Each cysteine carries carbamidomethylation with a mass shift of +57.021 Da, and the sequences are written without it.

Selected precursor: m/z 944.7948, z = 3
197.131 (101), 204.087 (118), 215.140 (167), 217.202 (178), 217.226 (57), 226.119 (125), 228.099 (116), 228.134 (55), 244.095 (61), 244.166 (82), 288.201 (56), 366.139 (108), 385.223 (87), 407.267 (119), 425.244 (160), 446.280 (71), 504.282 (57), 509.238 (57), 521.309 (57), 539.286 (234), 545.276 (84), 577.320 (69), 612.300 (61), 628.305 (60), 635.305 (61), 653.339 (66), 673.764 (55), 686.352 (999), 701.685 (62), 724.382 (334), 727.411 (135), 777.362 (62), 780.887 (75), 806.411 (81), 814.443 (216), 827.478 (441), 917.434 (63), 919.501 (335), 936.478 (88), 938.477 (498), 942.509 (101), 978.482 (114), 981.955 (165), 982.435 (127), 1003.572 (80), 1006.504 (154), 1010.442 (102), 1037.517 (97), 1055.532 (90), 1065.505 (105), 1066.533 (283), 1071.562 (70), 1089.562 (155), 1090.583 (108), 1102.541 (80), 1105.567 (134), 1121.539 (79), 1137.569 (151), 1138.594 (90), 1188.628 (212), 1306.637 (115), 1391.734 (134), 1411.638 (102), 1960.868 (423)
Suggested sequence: NAELQHLISTVQSNCAQDVFMTVAR
Est. probability: 90%
Mods: only the fixed ones; Chemical formula: C119H194N36O40S2; Mass error: -2.4 ppm; Share of listed intensity explained: 25%; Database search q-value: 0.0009; Protein: Uncharacterized protein LOC767645 (im:7148473, Q08BX9); Taxon: Danio rerio; Observed mass: 2831.363 Da; Order taken from the database: N1-L7, S9-S13, N14-C15, D18-V19, T22-R25
Annotated peaks: 446.28 (y4); 577.32 (y5); 724.38 (y6); 938.48 (y8); 1066.53 (y9); 1137.57 (y10); 1411.64 (y12); 806.41 (b7); 919.50 (b8); 1089.56 (b10-H2O); 1188.63 (b11-H2O)

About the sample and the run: Organism(s): Danio rerio. Conditions of this sample: material: regenerating mandible tissue. Proteolysis was carried out with trypsin. MS/MS acquired on Q Exactive HF. Multiply charged fragments may be listed at their singly charged m/z, since the data were charge-deconvoluted.